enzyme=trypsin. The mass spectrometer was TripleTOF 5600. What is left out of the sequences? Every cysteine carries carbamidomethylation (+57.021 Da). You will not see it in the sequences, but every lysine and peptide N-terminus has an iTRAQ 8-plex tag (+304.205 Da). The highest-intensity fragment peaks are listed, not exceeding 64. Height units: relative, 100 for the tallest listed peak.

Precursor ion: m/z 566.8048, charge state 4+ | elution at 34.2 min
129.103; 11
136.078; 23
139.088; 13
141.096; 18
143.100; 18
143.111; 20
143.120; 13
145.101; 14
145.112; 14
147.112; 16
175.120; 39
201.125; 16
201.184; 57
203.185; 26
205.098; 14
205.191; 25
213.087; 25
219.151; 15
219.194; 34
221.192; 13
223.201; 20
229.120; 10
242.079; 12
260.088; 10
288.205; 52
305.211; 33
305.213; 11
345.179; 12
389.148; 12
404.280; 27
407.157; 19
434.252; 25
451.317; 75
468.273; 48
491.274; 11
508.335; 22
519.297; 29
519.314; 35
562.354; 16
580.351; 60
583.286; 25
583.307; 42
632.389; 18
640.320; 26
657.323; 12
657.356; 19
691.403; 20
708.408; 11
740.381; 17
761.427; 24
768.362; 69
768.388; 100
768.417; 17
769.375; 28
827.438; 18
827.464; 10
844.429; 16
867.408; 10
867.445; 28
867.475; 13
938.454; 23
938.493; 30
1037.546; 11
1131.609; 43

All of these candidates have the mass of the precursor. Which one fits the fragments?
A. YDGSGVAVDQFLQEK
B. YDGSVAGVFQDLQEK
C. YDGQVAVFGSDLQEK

Candidate C. The number of matched b and y ions is 6 for A, 6 for B and 10 for C.

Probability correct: 0.99
Peak labels: 451.317: y1, 580.351: y2, 708.408: y3, 468.273: b1, 583.307: b2, 640.320: b3, 768.388: b4, 867.445: b5, 938.493: b6, 1037.546: b7, 562.354: y2-H2O, 691.403: y3-NH3, 740.381: a4, 260.088: int(GSD), 136.078: imm Y, 305.211: intact tag